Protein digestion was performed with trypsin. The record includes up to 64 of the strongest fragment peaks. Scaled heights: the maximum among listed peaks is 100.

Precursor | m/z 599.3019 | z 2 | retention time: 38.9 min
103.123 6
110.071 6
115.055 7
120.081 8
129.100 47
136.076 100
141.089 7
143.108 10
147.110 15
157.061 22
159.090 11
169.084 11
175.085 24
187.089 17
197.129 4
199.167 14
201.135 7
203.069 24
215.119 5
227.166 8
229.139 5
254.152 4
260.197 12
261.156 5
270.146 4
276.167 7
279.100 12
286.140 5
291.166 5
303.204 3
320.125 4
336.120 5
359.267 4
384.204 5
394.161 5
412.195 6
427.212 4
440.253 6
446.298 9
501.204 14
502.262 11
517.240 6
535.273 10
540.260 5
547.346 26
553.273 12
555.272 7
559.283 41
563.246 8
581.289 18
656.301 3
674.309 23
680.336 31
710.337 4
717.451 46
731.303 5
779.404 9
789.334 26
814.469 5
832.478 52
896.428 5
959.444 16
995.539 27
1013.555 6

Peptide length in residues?
A total of 11 residues.

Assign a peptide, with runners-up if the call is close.
SDYDGITSVLK
Match probability: 99%
Alternatives: n/a

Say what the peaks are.
136.076 immonium Y
203.069 b2
260.197 y2
286.140 internal DGI
336.120 internal YDG
359.267 y3
446.298 y4
547.346 y5
717.451 y7
814.469 y8-H2O
832.478 y8
995.539 y9

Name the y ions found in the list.
y2, y3, y4, y5, y7, y8 and y9.

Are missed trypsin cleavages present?
The peptide contains none.

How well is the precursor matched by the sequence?
The theoretical m/z is 599.3035, which gives an error of -2.7 ppm.

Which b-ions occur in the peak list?
b2.